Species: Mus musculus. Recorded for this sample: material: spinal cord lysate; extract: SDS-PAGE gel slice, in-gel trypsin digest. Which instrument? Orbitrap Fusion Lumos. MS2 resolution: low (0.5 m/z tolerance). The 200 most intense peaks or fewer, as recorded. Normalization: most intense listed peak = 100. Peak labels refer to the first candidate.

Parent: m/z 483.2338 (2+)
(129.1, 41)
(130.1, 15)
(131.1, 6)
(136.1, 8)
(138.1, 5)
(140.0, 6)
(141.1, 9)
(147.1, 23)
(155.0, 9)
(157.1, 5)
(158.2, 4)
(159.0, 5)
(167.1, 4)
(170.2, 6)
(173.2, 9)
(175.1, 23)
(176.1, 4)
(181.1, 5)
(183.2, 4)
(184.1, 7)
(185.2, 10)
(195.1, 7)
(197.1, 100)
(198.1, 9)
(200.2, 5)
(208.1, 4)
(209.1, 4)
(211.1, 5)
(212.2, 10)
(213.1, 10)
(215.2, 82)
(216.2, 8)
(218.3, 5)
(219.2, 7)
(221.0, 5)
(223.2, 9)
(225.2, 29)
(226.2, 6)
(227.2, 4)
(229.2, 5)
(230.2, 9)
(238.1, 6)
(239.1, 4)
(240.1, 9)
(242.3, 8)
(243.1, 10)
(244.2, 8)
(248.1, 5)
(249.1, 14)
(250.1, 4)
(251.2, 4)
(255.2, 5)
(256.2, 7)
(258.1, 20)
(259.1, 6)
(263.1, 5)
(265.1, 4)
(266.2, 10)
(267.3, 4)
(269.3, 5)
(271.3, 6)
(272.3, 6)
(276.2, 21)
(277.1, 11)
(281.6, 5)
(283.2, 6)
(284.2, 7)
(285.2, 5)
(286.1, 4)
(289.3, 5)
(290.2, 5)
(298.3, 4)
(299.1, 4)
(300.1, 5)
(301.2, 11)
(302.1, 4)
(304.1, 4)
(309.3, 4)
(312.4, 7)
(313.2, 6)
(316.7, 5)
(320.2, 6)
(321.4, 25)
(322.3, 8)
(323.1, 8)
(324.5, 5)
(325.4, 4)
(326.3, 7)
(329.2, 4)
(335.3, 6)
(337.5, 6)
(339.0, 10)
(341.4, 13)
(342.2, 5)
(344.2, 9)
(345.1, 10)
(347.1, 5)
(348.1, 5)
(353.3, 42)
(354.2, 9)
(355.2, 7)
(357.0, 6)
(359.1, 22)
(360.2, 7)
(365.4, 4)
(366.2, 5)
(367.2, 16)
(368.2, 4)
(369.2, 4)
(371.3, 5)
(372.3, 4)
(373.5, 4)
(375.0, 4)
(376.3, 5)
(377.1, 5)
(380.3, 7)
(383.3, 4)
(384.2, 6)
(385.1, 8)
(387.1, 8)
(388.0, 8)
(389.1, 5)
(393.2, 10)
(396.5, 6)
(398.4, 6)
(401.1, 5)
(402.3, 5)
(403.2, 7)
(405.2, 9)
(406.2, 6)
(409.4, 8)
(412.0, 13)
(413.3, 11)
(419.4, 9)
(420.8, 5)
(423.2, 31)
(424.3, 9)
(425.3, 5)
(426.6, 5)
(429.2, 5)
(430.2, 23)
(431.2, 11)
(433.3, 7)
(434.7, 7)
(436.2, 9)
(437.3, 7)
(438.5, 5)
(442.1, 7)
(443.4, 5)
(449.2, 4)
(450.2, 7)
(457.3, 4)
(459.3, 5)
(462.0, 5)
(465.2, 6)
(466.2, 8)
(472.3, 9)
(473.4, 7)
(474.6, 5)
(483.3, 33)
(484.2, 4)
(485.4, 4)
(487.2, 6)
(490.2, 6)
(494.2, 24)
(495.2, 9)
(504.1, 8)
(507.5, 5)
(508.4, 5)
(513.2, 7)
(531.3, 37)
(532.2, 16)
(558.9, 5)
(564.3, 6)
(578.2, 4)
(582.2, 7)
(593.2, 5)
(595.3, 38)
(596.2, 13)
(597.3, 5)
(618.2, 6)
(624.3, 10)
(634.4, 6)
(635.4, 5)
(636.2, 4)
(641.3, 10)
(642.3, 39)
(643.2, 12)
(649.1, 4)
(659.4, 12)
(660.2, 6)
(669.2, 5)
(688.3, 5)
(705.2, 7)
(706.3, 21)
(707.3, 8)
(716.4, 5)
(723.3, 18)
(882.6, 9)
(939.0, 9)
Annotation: 147.1 -> y1, 276.2 -> y2, 423.2 -> y3, 494.2 -> y4, 595.3 -> y5, 723.3 -> y6, 243.1 -> b2, 472.3 -> b4, 129.1 -> y1-18, 258.1 -> y2-18, 706.3 -> y6-17, 225.2 -> b2-18, 215.2 -> a2, 353.3 -> y6-18^2 or b3-18, 424.3 -> y3 M+1, 495.2 -> y4 M+1, 596.2 -> y5 M+1, 707.3 -> y6-17 M+1
Proposed peptides: {"ELQTAM(ox)EK": "confident"}
PTMs: oxidation on M6; Monoisotopic mass: 964.4535 Da; Error: -0.5 ppm; Share of listed intensity explained: 24%; Bond coverage: 6 of 7; Source protein: MAGUK p55 subfamily member 2 (Mpp2, Q9WV34); Position in protein: 531-538; Species: Mus musculus; Neutral mass: 964.453 Da; Order not shown by the fragments: E1-L2